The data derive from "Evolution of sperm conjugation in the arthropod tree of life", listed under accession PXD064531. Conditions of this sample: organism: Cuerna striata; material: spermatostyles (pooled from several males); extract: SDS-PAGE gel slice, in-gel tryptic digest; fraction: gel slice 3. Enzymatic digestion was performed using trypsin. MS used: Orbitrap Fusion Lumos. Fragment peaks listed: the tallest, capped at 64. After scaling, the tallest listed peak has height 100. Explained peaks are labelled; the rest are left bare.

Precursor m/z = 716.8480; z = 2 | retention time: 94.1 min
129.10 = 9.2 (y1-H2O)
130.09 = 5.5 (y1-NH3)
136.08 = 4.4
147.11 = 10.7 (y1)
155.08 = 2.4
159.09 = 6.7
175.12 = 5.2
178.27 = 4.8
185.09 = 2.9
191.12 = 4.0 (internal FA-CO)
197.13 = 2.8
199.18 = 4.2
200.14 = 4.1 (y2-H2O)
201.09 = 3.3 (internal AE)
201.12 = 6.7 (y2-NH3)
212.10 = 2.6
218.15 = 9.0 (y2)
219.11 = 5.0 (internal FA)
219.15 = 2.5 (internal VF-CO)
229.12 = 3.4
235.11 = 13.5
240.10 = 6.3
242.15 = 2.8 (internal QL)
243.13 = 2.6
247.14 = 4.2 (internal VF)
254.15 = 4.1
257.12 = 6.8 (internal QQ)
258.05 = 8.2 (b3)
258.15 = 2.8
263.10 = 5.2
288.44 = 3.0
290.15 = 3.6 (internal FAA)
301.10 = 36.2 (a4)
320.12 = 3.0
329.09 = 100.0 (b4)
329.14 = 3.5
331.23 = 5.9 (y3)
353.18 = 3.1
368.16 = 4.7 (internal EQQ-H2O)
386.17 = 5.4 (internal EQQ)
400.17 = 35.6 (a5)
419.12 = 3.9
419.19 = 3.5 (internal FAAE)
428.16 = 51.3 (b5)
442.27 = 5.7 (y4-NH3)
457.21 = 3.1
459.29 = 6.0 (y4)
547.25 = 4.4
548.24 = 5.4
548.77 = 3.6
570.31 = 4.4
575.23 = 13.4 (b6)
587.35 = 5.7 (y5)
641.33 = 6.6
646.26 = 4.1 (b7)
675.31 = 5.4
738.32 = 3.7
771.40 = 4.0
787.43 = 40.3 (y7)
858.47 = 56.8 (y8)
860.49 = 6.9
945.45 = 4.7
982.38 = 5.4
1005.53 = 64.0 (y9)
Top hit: C(pyrocam)GGAVFAAEQQLAK (0.70)
Neutral mass: 1431.681 Da